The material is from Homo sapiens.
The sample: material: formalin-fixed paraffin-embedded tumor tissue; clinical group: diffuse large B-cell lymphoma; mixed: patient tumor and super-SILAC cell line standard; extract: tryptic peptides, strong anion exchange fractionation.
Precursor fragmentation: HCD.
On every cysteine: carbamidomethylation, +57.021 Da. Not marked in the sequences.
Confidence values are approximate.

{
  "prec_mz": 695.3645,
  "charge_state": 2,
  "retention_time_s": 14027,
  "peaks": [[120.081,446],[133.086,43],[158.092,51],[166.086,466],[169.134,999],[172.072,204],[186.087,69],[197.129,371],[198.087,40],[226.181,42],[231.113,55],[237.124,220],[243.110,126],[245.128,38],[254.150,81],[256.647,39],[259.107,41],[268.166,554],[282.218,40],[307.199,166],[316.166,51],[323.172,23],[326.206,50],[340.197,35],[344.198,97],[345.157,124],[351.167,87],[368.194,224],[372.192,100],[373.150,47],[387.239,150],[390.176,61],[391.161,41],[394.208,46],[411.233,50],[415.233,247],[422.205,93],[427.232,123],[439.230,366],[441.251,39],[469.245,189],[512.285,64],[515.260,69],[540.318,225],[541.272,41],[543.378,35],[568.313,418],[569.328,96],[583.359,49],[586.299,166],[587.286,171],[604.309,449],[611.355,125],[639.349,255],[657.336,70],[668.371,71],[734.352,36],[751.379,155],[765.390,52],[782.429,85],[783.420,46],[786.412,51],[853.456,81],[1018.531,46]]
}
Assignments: {"y1": 166.09, "y2": 237.12, "y3": 351.17, "y6": 604.31, "y7": 751.38, "y10": 1018.53, "b2": 259.11, "b3": 372.19, "b4": 469.25, "b5": 568.31, "b6": 639.35, "b7": 786.41, "y4-H2O": 390.18, "y4-NH3": 391.16, "y6-NH3": 587.29, "y7-NH3": 734.35, "a2": 231.11, "a3": 344.20, "a4": 441.25, "a5": 540.32, "a6": 611.36, "internal GNA": 243.11, "internal PVG": 254.15, "internal PVA": 268.17, "internal AFP": 316.17, "internal PVGN": 368.19, "internal PVAF": 415.23, "internal PVGNA": 439.23, "internal PVAFP": 512.29, "immonium F": 120.08}
First choice: [Gln->pyro-Glu]-QFLPVAFPVGNAF 0.99
Mods: cyclisation to pyroglutamate on the N-terminus; Monoisotopic mass: 1388.7129 Da; Precursor error: +1.1 ppm; Source protein: Endoplasmic reticulum transmembrane helix translocase (ATP13A1, Q9HD20); Neutral mass: 1388.714 Da